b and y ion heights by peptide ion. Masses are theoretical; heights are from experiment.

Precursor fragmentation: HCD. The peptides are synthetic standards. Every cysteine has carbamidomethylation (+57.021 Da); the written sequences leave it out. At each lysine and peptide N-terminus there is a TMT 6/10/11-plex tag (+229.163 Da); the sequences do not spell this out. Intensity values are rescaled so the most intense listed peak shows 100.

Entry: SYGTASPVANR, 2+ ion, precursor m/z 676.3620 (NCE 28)
175.119 83 y1+
317.202 89 b1+
360.199 10 y3+
480.266 47 b2+
537.287 18 b3+
556.320 29 y5+
638.335 32 b4+
643.352 29 y6+
709.372 49 b5+
714.389 40 y7+
796.404 100 b6+
815.437 16 y8+
872.458 63 y9+
992.525 50 b8+
1035.522 76 y10+
1063.562 31 b9+
1177.605 45 b10+

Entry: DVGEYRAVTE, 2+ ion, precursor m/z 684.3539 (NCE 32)
148.060 6 y1+
249.108 28 y2+
345.197 48 b1+
348.177 1 y3+
444.266 17 b2+
475.251 49 b6++
501.287 10 b3+
510.769 16 b7++
560.303 27 b8++
575.315 5 y5+
610.827 44 b9++
630.330 100 b4+
738.378 88 y6+
793.393 16 b5+
867.421 4 y7+
924.442 28 y8+
1020.531 1 b7+
1023.511 69 y9+
1119.600 3 b8+

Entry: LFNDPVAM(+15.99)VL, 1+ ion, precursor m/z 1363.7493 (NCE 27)
343.254 4 b1+
490.323 5 b2+
604.366 8 b3+
645.364 10 y6+
719.393 100 b4+
816.445 3 b5+
915.514 20 b6+
986.551 20 b7+
1021.502 2 y9+
1133.586 14 b8+
1232.655 16 b9+

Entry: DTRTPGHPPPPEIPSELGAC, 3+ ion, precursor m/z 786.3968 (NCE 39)
179.048 100 y1+
250.086 18 y2+
301.677 1 b3++
307.107 6 y3+
345.197 14 b1+
420.191 2 y4+
429.238 5 b6++
446.245 2 b2+
497.767 43 b7++
546.293 27 b8++
594.820 17 b9++
602.346 4 b3+
643.346 6 b10++
691.873 2 b11++
703.394 2 b4+
733.319 1 y7+
756.394 26 b12++
800.446 1 b5+
812.936 7 b13++
857.468 6 b6+
969.500 1 b16++
994.527 24 b7+
1091.579 3 b8+